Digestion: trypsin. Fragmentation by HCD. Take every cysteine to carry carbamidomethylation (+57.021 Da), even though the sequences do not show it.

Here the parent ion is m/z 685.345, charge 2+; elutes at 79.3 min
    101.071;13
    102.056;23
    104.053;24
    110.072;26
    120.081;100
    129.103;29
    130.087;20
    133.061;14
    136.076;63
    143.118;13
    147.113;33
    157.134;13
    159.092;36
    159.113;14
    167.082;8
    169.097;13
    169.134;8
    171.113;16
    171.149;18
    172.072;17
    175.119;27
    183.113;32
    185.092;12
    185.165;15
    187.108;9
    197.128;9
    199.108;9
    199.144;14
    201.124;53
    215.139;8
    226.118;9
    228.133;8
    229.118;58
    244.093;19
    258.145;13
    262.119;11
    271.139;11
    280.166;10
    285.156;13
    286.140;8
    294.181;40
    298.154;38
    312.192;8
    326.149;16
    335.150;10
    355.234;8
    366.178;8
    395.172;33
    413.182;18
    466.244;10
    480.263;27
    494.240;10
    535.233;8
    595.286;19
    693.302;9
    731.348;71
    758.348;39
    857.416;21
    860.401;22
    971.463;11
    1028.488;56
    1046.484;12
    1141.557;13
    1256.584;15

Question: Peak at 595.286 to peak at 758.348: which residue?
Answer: Observed 163.062, residue mass 163.063, matched to tyrosine (Y).

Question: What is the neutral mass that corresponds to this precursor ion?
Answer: 1368.675 Da, from (m/z − 1.00728) × 2.

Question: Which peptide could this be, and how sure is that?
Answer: LDIGNVYDWFK, 99%

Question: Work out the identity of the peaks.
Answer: 120.081: imm(F); 129.103: y1-H2O; 130.087: y1-NH3; 136.076: imm(Y); 143.118: int IG-CO; 147.113: y1; 159.092: imm(W); 171.113: int IG; 172.072: int GN; 201.124: a2; 229.118: b2; 271.139: int GNV; 285.156: int IGN; 286.140: int DIG; 294.181: y2; 480.263: y3; 595.286: y4; 758.348: y5; 857.416: y6; 971.463: y7; 1028.488: y8; 1141.557: y9; 1256.584: y10

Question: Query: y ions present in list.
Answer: y1, y2, y3, y4, y5, y6, y7, y8, y9 and y10.

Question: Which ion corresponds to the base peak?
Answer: The peak at m/z 120.081 is assigned to imm(F), which represents the immonium ion of phenylalanine.

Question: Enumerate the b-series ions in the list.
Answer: b2.

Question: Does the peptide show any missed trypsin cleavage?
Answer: Zero missed sites.